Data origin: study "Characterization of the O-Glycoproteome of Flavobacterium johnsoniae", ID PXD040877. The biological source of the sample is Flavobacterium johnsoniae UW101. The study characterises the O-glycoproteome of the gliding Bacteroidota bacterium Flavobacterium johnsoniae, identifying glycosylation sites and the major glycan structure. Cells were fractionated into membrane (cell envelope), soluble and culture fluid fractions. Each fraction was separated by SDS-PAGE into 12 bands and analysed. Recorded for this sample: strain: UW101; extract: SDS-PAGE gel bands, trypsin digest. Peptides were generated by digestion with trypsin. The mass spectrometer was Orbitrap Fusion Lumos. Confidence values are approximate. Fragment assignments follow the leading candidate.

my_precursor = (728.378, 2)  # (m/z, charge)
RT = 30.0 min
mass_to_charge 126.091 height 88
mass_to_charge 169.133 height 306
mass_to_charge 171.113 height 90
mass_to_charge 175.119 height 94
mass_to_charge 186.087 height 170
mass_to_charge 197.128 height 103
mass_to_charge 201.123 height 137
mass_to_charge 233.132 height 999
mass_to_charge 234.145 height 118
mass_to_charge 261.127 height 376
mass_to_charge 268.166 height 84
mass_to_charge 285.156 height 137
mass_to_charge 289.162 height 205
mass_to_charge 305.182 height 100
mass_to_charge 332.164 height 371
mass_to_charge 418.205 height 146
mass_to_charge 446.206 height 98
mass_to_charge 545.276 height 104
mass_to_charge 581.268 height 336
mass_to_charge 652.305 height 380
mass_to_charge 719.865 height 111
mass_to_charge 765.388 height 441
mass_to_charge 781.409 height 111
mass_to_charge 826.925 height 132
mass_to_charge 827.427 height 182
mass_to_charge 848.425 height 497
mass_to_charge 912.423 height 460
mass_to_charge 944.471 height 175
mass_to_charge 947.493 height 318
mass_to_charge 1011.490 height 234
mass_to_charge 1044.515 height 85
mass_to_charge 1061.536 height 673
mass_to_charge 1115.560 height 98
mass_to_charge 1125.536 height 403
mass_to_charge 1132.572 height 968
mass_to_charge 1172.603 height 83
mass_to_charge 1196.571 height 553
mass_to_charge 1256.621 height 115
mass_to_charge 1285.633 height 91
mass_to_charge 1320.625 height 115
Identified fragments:
- 234.145: y2 +SK
- 305.182: y3 +A
- 781.409: y7
- 944.471: y8 +Y
- 1285.633: y11 +NNL
- 171.113: b1 +[+42.0106]-K
- 285.156: b2 +N
- 719.865: precursor-NH3²⁺
Leading candidate: [+42.0106]-KNNLYVYDVASK, very weak; alternatively K[+42.0106]NNLYVYDVASK, very weak
Same sequence; the site is what is uncertain.